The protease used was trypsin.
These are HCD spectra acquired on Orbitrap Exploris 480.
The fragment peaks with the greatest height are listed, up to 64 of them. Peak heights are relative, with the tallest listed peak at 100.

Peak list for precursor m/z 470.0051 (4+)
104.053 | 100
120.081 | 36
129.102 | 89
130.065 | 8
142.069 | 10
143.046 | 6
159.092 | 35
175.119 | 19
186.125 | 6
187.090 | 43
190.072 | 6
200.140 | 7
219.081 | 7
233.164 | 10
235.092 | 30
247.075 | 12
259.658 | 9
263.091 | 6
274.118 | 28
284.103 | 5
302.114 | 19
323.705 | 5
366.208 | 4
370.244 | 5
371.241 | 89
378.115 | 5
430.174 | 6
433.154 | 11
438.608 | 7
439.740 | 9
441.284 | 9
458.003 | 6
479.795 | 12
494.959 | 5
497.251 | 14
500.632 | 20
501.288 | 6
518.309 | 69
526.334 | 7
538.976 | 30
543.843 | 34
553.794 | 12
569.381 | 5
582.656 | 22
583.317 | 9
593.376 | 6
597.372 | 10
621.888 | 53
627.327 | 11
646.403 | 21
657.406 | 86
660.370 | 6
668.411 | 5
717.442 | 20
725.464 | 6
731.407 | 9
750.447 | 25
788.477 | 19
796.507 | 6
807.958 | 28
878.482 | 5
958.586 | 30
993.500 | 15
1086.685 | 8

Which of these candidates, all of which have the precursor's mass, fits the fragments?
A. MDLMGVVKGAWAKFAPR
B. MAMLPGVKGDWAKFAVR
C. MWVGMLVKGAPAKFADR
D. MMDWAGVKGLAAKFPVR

D, peptide MMDWAGVKGLAAKFPVR. b and y ions matched in the spectrum: 3 for A, 2 for B, 2 for C and 24 for D.

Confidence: confident, 99%
Peak labels:
y1: 175.119
y3: 371.241
y3^2: 186.125
y4: 518.309
y4^2: 259.658
y5: 646.403
y5^2: 323.705
y6: 717.442
y7: 788.477
y9: 958.586
y9^2: 479.795
y10: 1086.685
y10^2: 543.843
y11^2: 593.376
y12^2: 621.888
y13^2: 657.406
y13^3: 438.608
y14^2: 750.447
y14^3: 500.632
y15^2: 807.958
y15^3: 538.976
y16^3: 582.656
b2: 263.091
b3: 378.115
a2: 235.092
int(AK): 200.140
int(MD-28): 219.081
int(MD): 247.075
int(DW-28): 274.118
int(DW): 302.114
int(KGLA): 370.244
int(DWAG): 430.174
int(MDW): 433.154
imm. M: 104.053
imm. F: 120.081
imm. W: 159.092